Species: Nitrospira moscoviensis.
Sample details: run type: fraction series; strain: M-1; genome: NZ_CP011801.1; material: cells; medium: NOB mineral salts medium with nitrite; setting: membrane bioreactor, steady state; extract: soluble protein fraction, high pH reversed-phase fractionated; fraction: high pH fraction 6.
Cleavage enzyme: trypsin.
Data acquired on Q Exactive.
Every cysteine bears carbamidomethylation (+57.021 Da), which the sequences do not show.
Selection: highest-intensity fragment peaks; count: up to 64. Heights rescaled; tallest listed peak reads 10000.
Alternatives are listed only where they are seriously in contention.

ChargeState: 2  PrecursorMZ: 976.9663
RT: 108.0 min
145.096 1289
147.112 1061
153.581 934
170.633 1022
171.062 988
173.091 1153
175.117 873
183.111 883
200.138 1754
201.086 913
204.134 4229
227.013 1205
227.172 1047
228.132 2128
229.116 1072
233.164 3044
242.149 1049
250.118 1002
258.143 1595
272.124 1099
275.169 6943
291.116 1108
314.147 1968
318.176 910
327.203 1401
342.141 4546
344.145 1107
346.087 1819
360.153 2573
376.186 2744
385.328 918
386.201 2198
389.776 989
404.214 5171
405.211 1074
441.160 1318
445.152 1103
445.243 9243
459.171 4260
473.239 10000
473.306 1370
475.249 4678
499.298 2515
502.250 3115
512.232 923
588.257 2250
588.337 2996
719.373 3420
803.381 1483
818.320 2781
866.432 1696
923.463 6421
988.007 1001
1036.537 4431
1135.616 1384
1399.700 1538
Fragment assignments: y1 +K 147.112; y2 +G 204.134; y3 +A 275.169; y4 +E 404.214; y5 +A 475.249; y6 +L 588.337; y7 +M 719.373; y8 +F 866.432; y9 +G 923.463; y10 +L 1036.537; y11 +V 1135.616; b3 +[Gln->pyro-Glu]-QTF 360.153; b4 +I 473.239; b5 +D 588.257; b7 +DD 818.320; y3-NH3 258.143; y4-H2O 386.201; b3-H2O 342.141; a4 445.243; int. AE-CO 173.091; int. AE 201.086; int. ID 229.116; int. AEA 272.124; int. IDD 344.145; int. DDD 346.087; int. FID 376.186; int. DDDV 445.152; int. IDDD 459.171
Best hit: [Gln->pyro-Glu]-QTFIDDDVLGFMLAEAGK (firm, 99%)
Modifications: cyclisation to pyroglutamate on the N-terminus | Calculated mass: 1951.9237 Da | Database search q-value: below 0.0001 | Precursor neutral mass: 1951.918 Da | Order taken from the database: Q1-F3